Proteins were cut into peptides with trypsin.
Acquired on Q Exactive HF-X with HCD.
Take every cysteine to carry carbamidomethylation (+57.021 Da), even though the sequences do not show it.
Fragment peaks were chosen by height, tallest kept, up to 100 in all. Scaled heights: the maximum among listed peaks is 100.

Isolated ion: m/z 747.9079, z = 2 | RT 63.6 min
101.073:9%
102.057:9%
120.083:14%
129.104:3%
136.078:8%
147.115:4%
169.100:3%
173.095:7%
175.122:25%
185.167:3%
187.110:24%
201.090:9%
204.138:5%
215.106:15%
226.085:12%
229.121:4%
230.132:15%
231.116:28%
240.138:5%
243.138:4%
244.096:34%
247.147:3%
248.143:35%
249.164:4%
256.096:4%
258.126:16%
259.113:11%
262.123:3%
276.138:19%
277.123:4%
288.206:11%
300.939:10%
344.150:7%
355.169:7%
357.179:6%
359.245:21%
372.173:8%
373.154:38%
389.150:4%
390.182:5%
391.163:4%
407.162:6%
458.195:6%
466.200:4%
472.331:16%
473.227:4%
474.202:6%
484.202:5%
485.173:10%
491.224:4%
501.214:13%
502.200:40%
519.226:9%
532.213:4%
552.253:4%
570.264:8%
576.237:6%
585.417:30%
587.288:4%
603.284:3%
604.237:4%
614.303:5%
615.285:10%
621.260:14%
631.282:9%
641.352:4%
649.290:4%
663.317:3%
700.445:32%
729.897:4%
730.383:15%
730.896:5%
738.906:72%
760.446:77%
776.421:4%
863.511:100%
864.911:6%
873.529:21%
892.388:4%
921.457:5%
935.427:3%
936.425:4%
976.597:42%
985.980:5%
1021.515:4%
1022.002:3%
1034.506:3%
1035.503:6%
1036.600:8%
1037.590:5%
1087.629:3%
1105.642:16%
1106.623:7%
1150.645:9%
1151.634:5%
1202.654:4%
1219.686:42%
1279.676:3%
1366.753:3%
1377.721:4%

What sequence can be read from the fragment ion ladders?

The precursor m/z of 747.9079 at charge 2+ translates to a neutral mass of 1493.801 Da.

Starting from water plus a proton (19.018), the y series reads from the C-terminus:
y1 175.122: +156.104 = R
y2 288.206: +113.084 = L/I
y3 359.245: +71.039 = A
y4 472.331: +113.086 = L/I
y5 585.417: +113.086 = L/I
y6 700.445: +115.028 = D
y7 863.511: +163.066 = Y
y8 976.597: +113.086 = L/I
y9 1105.642: +129.045 = E
y10 1219.686: +114.044 = N
y11 1366.753: +147.067 = F
From the end of the y ladder to the whole peptide (MH+): 128.06 = Q

b series (read from the N-terminus; start 1.007, a proton):
b2 276.138: +275.131 = tentatively F + Q, or K + M(+15.99), order unknown
b3 390.182: +114.044 = N
b4 519.226: +129.044 = E

Peptide matched to the spectrum: QFNEIYDLLAIR, computed mass 1493.788 Da. The masses do not tell L from I, so that choice is not read from the ladders.

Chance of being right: 0.90
Interpreted peaks: a1 at 101.073, imm(E) at 102.057, imm(F) at 120.083, imm(Y) at 136.078, y1 at 175.122, internal NE-H2O at 226.085, internal DL at 229.121, internal EI at 243.138, internal NE at 244.096, a2 at 248.143, b2-H2O at 258.126, b2-NH3 at 259.113, internal FN at 262.123, b2 at 276.138, y2 at 288.206, internal NEI at 357.179, y3 at 359.245, b3-H2O at 372.173, b3-NH3 at 373.154, b3 at 390.182, internal FNE at 391.163, y4 at 472.331, b4-H2O at 501.214, b4-NH3 at 502.200, b4 at 519.226, y5 at 585.417, b5-H2O at 614.303, b5-NH3 at 615.285, y6 at 700.445, p-H2O²⁺ at 738.906, y7 at 863.511, b7-H2O at 892.388, y8 at 976.597, y9-H2O at 1087.629, y9 at 1105.642, y10-NH3 at 1202.654, y10 at 1219.686, y11 at 1366.753
Probable second peptide in the scan: DVENYIPFEVLR (2+, m/z 747.39): b2 at 215.106, b3 at 344.150, b4 at 458.195, b5 at 621.260, y6 at 760.446, y7 at 873.529, y8 at 1036.600, y9 at 1150.645